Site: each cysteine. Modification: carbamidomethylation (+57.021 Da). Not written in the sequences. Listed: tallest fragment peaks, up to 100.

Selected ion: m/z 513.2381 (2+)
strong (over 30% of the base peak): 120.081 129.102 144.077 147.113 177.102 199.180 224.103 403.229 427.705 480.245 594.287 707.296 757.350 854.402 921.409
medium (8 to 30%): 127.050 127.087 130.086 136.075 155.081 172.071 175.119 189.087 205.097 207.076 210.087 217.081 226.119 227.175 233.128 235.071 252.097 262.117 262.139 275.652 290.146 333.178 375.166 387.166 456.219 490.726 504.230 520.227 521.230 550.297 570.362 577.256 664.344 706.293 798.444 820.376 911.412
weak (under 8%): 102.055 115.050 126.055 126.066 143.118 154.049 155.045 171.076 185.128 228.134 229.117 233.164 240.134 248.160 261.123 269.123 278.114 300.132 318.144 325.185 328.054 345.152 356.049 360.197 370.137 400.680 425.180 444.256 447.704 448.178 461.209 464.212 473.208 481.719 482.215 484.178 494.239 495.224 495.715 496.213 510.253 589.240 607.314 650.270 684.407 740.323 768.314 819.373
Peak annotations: y(1)+ +K = 147.113; y(2)+ +D = 262.139; y(3)+ +A = 333.178; y(4)+ +F = 480.245; y(5)+ +N = 594.287; y(6)+ +Y = 757.350; y(7)+ +P = 854.402; y(7)++ = 427.705; y(8)++ +G = 456.219; b(2)+ +NG = 172.071; b(3)+ +P = 269.123; y(1)-H2O+ = 129.102; y(1)-NH3+ = 130.086; y(5)-NH3+ = 577.256; y(6)-NH3+ = 740.323; y(8)-NH3++ = 447.704; b(2)-NH3+ = 155.045; b(3)-NH3+ = 252.097; a(2)+ = 144.077; parent-H2O++ = 504.230; internal GP-CO = 127.087; internal GP = 155.081; internal PY-CO = 233.128; internal PY = 261.123; internal NF = 262.117; internal YN = 278.114; internal GPY = 318.144; internal PYN = 375.166; internal YNF = 425.180; internal NFAD = 448.178; Imm-F = 120.081; Imm-Y = 136.075
Best hit: NGPYNFADK
Chance of being right: 0.99
Close rivals: none
Modified residues: none
Chemical formula: C46H64N12O15
Explained intensity: 49%
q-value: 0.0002
Further peaks fit a co-eluting peptide: SEEKDDGDGGFLDR, 3+, precursor 513.89. Ions: y(1)+ = 175.119; b(2)+ = 217.081; y(2)+ = 290.146; y(3)+ = 403.229; y(4)+ = 550.297; y(5)+ = 607.314; y(6)+ = 664.344

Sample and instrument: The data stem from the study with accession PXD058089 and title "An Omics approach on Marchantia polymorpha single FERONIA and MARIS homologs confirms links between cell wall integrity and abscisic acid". Sample source (organism): Marchantia polymorpha. Sample details: run type: fraction series; material: thallus with rhizoids; pooled conditions: Tak-1, Tak-2, Mpfer-1, Mpmri-1; extract: strong cation exchange fractionation; fraction: SCX fraction 6. Proteolysis was carried out with trypsin. Mass spectrometer Q Exactive Plus, fragmentation HCD.